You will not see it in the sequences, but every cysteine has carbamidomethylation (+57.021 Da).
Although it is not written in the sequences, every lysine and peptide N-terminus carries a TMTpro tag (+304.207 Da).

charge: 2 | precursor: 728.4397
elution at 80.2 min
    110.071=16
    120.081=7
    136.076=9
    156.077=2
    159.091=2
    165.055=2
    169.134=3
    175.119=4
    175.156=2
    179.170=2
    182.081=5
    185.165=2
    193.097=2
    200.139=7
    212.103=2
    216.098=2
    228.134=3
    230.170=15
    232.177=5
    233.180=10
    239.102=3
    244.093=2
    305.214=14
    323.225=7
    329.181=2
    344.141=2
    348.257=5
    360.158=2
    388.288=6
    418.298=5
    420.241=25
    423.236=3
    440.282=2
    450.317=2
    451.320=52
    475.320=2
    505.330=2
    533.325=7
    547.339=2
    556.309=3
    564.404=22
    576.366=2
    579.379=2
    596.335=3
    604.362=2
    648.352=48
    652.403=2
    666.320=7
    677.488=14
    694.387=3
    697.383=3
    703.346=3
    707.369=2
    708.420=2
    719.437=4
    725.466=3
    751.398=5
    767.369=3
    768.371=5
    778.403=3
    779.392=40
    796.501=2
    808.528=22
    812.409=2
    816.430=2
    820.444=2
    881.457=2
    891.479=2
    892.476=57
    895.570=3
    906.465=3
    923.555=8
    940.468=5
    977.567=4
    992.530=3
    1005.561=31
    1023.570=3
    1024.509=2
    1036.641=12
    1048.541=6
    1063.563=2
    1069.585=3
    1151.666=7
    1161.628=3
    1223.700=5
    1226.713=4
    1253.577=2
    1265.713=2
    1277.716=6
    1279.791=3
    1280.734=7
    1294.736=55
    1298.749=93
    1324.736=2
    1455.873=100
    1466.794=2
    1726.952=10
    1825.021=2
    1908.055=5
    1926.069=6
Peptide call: DLDMLIK
Assignment confidence: firm, 99%
Not ruled out: none in contention
Precursor mass error: -1.1 ppm | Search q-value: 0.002 | Source protein: Nucleobindin-2 (Nucb2, Q9JI85) | Position in protein: 154-160 | Taxon: Rattus norvegicus | Precursor neutral mass: 1454.865 Da | Stretches of unproven order: none
Peaks accounted for:
- whole tag, 305.214
- LDM internal, 360.158
- b1+, 420.241
- y1+, 451.320
- a2+, 505.330
- b2+, 533.325
- y2+, 564.404
- b3+, 648.352
- y3+, 677.488
- precursor-H2O++, 719.437
- a4+, 751.398
- b4+, 779.392
- y4+, 808.528
- b5+, 892.476
- y5+, 923.555
- a6+, 977.567
- b6+, 1005.561
- y6+, 1036.641
- precursor+, 1455.873

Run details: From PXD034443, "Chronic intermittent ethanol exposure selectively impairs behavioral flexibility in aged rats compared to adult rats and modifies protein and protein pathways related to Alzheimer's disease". The sample was taken from Rattus norvegicus. Recorded for this sample: material: hippocampus; time: aged (70 weeks old at start); tmt mix: ethanol gavage and water gavage rats; fraction: 17. The enzyme used for digestion was trypsin. The experiment used Q Exactive HF as its mass spectrometer.